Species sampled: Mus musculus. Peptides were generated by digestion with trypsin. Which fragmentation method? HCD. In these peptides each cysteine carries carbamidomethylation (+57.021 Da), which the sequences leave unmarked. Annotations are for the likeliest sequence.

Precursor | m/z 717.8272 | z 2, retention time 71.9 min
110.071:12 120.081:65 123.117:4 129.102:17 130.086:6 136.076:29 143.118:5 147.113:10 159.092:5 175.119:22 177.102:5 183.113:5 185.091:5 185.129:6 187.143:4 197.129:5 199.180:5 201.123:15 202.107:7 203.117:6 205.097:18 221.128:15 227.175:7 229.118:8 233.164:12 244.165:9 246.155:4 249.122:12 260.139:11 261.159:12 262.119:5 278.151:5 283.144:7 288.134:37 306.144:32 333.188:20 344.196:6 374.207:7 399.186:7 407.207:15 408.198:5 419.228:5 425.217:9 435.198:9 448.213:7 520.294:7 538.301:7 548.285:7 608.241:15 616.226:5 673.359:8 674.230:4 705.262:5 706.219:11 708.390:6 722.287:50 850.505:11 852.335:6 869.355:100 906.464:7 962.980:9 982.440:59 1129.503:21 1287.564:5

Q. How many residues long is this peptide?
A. 12 residues in total.

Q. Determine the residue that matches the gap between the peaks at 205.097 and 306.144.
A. With a residue mass of 101.048, threonine (T) matches the gap of 101.047.

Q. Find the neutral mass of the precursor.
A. (m/z − 1.00728) × 2 = 1433.640 Da.

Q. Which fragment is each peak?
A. y1 +R = 175.12 | y2 +A = 246.16 | y3 +S = 333.19 | y4 +D = 448.21 | y5 +C = 608.24 | y6 +N = 722.29 | y7 +F = 869.36 | y8 +L = 982.44 | y9 +F = 1129.50 | b2 +FG = 205.10 | b3 +T = 306.14 | y6-NH3 = 705.26 | y7-NH3 = 852.34 | b3-H2O = 288.13 | b4-H2O = 435.20 | b5-H2O = 548.29 | a2 = 177.10 | a3 = 278.15 | internal TF-CO = 221.13 | internal FL-CO = 233.16 | internal TF = 249.12 | internal FL = 261.16 | internal FN = 262.12 | internal GTFL = 419.23 | immonium F = 120.08

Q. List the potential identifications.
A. FGTFLFNCDSAR
Match probability: 99%